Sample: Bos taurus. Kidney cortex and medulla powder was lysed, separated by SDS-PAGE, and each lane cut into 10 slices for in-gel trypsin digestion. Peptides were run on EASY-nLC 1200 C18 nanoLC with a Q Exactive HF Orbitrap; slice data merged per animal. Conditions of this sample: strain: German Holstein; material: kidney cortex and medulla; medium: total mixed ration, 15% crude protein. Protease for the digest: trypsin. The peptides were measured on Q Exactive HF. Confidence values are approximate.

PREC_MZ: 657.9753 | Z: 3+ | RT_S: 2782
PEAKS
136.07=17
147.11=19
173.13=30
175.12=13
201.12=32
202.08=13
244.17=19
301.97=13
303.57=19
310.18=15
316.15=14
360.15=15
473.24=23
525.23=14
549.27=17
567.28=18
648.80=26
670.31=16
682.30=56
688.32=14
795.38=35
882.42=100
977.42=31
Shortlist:
* TGSNISGASSDISLDEQYK (99%)
Modifications: none
Molecular formula: C81H130N22O35
Precursor mass error: -1.4 ppm
Matched intensity: 82%
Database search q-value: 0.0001
Species: Bos taurus
Residues the ladder does not order: T1-N4, S6-A8, S9-D11, E16-Q17
Assignments:
| m/z | ion |
|---|---|
| 136.07 | Y immonium |
| 147.11 | y1 |
| 173.13 | int(IS-28) |
| 201.12 | int(IS) |
| 202.08 | int(SN) |
| 310.18 | y2 |
| 316.15 | int(SDI) |
| 360.15 | b4 |
| 473.24 | b5 |
| 549.27 | y4-18 |
| 567.28 | y4 |
| 670.31 | b8-18 |
| 682.30 | y5 |
| 688.32 | b8 |
| 795.38 | y6 |
| 882.42 | y7 |
| 977.42 | b11 |